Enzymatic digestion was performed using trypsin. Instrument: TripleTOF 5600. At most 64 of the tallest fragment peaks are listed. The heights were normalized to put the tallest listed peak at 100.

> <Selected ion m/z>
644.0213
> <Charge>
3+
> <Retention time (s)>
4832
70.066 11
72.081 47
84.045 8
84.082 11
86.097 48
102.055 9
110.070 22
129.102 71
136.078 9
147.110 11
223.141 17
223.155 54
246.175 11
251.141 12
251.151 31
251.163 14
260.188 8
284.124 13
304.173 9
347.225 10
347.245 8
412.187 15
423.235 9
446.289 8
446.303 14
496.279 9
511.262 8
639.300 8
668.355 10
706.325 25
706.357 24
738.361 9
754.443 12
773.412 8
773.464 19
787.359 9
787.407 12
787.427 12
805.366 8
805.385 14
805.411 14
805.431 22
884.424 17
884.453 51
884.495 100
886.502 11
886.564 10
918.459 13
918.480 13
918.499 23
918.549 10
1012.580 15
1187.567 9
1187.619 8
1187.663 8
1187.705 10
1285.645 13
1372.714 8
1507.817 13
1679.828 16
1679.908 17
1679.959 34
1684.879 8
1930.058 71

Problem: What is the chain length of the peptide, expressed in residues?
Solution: Peptide length = 18 residues.

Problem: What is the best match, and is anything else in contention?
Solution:
- HIATPADVLKPGQEVQVK (confidence 99%)

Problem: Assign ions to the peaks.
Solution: 147.110 is y1 | 246.175 is y2 | 787.427 is y7 | 884.495 is y8 | 1012.580 is y9 | 1507.817 is y14 | 754.443 is y14(2+) | 1679.908 is y16 | 251.151 is b2 | 423.235 is b4 | 706.357 is b7 | 805.411 is b8 | 918.499 is b9 | 1684.879 is b16 | 129.102 is y1-18 | 304.173 is b3-18 | 787.407 is b8-18 | 223.155 is a2 | 1930.058 is precursor | 284.124 is internal PAD | 412.187 is internal PGQE | 496.279 is internal PADVL | 639.300 is internal PGQEVQ | 70.066 is Imm-P | 72.081 is Imm-V | 84.045 is Imm-E-18 | 84.082 is Imm-K-17 | 86.097 is Imm-L/I | 102.055 is Imm-E | 110.070 is Imm-H

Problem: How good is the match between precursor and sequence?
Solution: -13.6 ppm, based on a calculated m/z of 644.0301.

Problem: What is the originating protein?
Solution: SSU ribosomal protein S1P (Lreu_0763, A5VJK3, Limosilactobacillus reuteri), residues 323 to 340.

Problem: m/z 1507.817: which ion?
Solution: The ion y14 accounts for m/z 1507.817: the last 14 residues (PADVLKPGQEVQVK), charge 1+.